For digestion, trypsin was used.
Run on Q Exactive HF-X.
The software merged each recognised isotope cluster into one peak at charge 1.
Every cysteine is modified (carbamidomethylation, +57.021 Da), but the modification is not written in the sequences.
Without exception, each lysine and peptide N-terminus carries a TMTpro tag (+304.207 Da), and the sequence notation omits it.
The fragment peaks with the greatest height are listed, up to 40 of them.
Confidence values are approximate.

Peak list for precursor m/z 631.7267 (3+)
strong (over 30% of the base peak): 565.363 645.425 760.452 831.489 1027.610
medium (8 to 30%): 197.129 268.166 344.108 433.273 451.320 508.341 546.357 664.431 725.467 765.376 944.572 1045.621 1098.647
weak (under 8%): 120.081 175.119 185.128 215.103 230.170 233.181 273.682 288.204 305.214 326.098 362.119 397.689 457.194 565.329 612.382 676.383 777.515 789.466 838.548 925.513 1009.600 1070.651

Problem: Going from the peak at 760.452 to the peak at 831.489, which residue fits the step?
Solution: Measured gap 71.037 versus residue mass 71.037: a match to alanine (A).

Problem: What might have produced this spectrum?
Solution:
- QLVDALTALVGGK (confident)

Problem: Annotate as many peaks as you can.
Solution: 185.13 int(AL); 215.10 int(VD); 305.21 whole tag; 433.27 b1; 451.32 y1; 508.34 y2; 546.36 b2; 565.36 y3; 645.43 b3; 664.43 y4; 760.45 b4; 777.52 y5; 831.49 b5; 944.57 b6; 1027.61 b7-H2O; 1045.62 b7; 1098.65 b8-H2O

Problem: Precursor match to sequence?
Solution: Computed m/z 631.7270, giving -0.5 ppm error.